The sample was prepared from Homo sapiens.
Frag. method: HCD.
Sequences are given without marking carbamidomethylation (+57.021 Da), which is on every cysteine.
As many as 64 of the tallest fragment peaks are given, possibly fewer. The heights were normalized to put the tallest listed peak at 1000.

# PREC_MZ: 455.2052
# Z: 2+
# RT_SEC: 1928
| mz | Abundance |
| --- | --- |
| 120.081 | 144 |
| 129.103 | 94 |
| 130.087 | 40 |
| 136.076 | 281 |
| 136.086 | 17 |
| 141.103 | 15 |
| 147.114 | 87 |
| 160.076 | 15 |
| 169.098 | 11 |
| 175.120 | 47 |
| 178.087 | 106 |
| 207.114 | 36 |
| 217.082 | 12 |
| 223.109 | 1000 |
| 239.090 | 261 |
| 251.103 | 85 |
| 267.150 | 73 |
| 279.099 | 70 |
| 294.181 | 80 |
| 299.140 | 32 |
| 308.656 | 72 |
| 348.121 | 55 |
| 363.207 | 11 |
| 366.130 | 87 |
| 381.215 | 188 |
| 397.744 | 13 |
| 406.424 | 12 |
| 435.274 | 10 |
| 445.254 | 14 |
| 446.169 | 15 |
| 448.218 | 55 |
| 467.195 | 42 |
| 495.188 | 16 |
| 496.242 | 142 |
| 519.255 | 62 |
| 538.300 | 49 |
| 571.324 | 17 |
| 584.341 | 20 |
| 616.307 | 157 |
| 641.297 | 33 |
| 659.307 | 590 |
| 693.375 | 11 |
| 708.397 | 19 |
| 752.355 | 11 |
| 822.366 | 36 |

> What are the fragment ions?
y1: 147.11
y2: 294.18
y3: 381.22
y4: 496.24
y5: 659.31
y6: 822.37
b2: 251.10
y1-H2O: 129.10
y1-NH3: 130.09
y3-H2O: 363.21
y5-H2O: 641.30
a2: 223.11
int YD: 279.10
int YDS-H2O: 348.12
int YDS: 366.13
Imm-F: 120.08
Imm-Y: 136.08

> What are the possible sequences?
SYYDSFK 99%

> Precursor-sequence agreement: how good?
m/z calculated: 455.2031. Resulting error: +4.7 ppm.

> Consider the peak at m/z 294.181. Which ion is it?
m/z 294.181 represents y2, namely the last 2 residues (FK), charge 1+.